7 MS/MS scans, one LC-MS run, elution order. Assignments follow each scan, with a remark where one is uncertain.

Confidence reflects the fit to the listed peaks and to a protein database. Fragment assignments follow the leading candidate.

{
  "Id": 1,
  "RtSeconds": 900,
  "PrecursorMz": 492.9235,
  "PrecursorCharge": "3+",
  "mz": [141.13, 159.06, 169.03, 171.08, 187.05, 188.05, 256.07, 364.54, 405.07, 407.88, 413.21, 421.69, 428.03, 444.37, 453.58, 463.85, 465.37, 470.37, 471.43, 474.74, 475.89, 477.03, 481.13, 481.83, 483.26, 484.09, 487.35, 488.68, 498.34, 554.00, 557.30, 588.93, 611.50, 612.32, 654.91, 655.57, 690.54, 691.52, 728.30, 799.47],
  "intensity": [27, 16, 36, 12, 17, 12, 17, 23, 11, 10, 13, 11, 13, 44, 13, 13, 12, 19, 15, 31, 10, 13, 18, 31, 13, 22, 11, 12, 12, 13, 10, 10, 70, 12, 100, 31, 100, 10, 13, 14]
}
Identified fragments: 498.34 y9(2+), 611.50 y11(2+) +PE, 407.88 y11(3+), 654.91 y12(2+) +S, 690.54 y13(2+) +A, 169.03 b2 +PA, 256.07 b3 +S, 481.83 b5 +PE
Top hit: PASPESTPRPGQPR
ID confidence: leaning

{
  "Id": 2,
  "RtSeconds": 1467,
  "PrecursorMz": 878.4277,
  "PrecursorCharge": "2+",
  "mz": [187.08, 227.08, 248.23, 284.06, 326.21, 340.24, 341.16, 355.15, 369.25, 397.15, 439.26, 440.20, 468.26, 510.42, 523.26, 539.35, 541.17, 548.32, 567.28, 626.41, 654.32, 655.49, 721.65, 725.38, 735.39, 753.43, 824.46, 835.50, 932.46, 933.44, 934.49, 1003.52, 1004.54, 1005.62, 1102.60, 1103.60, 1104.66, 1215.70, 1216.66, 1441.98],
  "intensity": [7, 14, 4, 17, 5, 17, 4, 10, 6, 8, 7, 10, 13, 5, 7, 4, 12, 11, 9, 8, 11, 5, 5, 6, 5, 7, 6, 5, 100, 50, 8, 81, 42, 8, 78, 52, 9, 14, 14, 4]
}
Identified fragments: 548.32 y6, 835.50 y9 +SAE, 932.46 y10 +P, 1003.52 y11 +A, 1102.60 y12 +V, 1215.70 y13 +I, 721.65 y15(2+) +PE, 187.08 b2 +GE, 541.17 b6, 654.32 b7 +I, 753.43 b8 +V, 824.46 b9 +A, 523.26 b6-18, 735.39 b8-18, 626.41 a7, 725.38 a8, 655.49 b7 13C, 933.44 y10 13C, 1004.54 y11 13C, 1103.60 y12 13C
Top hit: GEAGPEIVAPSAEGTAGSR
ID confidence: fairly confident
Mods: none | Calculated mass: 1754.8435 Da | Termini: one end was not made by the enzyme

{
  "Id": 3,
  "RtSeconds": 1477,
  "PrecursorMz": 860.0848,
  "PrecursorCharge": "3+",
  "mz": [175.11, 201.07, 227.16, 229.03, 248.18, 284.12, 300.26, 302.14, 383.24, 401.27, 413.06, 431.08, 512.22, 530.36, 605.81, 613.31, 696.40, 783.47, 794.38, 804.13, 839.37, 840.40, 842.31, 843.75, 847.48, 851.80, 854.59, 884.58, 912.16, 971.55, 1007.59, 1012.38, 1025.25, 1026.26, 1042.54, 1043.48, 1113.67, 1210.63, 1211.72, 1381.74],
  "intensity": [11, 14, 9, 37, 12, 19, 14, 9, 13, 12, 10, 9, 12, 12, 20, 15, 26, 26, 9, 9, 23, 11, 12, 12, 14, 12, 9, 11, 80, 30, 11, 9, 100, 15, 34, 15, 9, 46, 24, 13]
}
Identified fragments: 175.11 y1 +R, 696.40 y6, 783.47 y7 +S, 884.58 y8 +T, 971.55 y9 +S, 1042.54 y10 +A, 1113.67 y11 +A, 1210.63 y12 +P, 605.81 y12(2+), 1381.74 y14 +GN, 912.16 y19(2+), 1025.25 y21(2+) +PE, 229.03 b2 +VE, 401.27 b4 +AT, 530.36 b5 +E, 383.24 b4-18, 300.26 b3 or y5(2+), 512.22 y4 or b5-18, 1043.48 y10 13C, 1211.72 y12 13C
Top hit: VEATEPEPSGSIGNPAASTSPSLSHR
ID confidence: confident
Mods: none | Calculated mass: 2577.2307 Da | Termini: one end was not made by the enzyme

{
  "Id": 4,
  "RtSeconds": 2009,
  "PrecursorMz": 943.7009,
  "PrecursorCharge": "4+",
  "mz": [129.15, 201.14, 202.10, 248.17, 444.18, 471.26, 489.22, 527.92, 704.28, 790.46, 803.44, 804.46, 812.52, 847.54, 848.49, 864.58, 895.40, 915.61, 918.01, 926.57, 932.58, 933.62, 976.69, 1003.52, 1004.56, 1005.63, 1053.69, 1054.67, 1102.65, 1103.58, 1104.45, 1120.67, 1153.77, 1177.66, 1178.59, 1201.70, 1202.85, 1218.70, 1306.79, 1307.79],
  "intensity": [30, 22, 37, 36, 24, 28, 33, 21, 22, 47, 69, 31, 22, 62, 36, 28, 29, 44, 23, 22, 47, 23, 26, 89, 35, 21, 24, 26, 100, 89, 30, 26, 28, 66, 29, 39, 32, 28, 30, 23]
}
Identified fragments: 790.46 y8, 847.54 y9 +G, 976.69 y10 +E, 1120.67 y12 +GS, 1177.66 y13 +G, 1306.79 y14 +E, 202.10 b3 +SGG, 489.22 b6 +ASE, 812.52 b9 +PLL, 1053.69 b20(2+), 129.15 y1-18, 471.26 b6-18, 848.49 y9 13C, 1178.59 y13 13C, 1307.79 y14 13C
Top hit: SGGASEPLLPHQPSLETQLYCGQAEGGSEGPSTSGTLK at M+1
ID confidence: fairly confident
Mods: none | Calculated mass: 3769.7741 Da

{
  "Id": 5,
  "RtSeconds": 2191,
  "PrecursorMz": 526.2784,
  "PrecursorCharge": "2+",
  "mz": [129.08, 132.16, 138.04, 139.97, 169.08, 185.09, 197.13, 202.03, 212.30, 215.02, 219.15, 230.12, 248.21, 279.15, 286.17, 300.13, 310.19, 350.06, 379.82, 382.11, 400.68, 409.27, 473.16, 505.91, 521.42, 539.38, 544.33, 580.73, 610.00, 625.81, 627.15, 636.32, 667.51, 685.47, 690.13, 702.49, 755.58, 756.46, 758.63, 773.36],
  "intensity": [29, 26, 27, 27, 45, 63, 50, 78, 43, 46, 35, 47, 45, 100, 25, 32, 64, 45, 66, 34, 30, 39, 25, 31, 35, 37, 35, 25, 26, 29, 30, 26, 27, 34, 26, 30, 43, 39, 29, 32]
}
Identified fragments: 132.16 y1 +L, 279.15 y2 +M(ox), 350.06 y3 +A, 230.12 b2 +QT, 539.38 b5 +PVL, 702.49 b6 +Y, 773.36 b7 +A, 310.19 b3-17, 202.03 a2
Top hit: QTPVLYAM(ox)L
ID confidence: confident
Mods: oxidation on M8 | Calculated mass: 1050.5420 Da | Termini: one end was not made by the enzyme

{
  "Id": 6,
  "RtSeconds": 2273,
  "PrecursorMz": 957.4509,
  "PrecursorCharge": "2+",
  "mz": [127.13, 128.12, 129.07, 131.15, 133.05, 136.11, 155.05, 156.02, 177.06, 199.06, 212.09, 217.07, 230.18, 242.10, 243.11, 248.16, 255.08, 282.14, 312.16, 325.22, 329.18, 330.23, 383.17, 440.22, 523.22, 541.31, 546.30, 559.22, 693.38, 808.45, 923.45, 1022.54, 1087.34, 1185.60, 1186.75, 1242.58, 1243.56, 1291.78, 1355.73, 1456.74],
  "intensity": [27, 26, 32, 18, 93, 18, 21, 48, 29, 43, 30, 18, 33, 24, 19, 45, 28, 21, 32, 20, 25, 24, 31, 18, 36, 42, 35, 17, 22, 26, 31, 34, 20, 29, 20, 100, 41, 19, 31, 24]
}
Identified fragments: 156.02 y1 +H, 255.08 y2 +V, 383.17 y3 +Q, 546.30 y4 +Y, 693.38 y5 +F, 808.45 y6 +D, 923.45 y7 +D, 1022.54 y8 +V, 1185.60 y9 +Y, 1242.58 y10 +G, 1355.73 y11 +L, 1456.74 y12 +T, 217.07 b2 +ES, 330.23 b3 +I, 559.22 b5 +QT, 199.06 b2-18, 312.16 b3-18, 440.22 b4-18, 541.31 b5-18, 136.11 imm Y, 1186.75 y9 13C, 1243.56 y10 13C
Top hit: ESIQTLGYVDDFYQVH
ID confidence: confident
Mods: none | Calculated mass: 1912.8843 Da | Termini: one end was not made by the enzyme

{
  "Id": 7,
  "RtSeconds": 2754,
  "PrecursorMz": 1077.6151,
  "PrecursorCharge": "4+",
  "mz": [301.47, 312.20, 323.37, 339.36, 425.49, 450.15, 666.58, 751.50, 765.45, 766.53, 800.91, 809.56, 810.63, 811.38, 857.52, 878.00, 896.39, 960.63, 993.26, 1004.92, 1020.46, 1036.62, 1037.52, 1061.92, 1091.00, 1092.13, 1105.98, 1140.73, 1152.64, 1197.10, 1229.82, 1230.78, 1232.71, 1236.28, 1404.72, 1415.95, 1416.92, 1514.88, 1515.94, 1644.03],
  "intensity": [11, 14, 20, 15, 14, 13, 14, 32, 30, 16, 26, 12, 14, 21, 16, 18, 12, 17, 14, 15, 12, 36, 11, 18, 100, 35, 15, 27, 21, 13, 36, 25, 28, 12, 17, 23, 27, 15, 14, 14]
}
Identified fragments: 312.20 y2 +HR, 960.63 y7, 1229.82 y10 +GLV, 1415.95 y12 +SV, 1514.88 y13 +V, 1091.00 y19(2+), 1197.10 y21(2+) +LV, 1232.71 y22(2+) +A, 751.50 b6, 1036.62 b8 +WV, 809.56 b14(2+), 1037.52 b8 13C, 1230.78 y10 13C, 1515.94 y13 13C
Top hit: VEDPFYWVNPGVLTLIALVPTILLQVSVGLVFLFLQHR at M+1
ID confidence: tentative
Other possibilities: VEDPFYWVNPGVLTLIALVPTILLQ(deam)VSVGLVFLFLQHR (doubtful); VEDPFYWVNPGVLTLIALVPTILLQVSVGLVFLFLQ(deam)HR (doubtful)
The 1 Da shift has two readings: isotope or deamidation.

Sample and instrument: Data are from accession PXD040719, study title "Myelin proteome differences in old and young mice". The sample comes from Mus musculus. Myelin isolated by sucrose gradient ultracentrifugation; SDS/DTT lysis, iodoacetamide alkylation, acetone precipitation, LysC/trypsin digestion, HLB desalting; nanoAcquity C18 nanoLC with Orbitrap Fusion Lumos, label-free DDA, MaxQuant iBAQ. Experimental condition: strain: C57BL/6J; material: sciatic nerve myelin fraction (pooled nerves); extract: myelin isolated by sucrose gradient ultracentrifugation. Enzyme: trypsin. These are HCD spectra acquired on Orbitrap Fusion Lumos. Fragment m/z values are accurate only to about 0.5.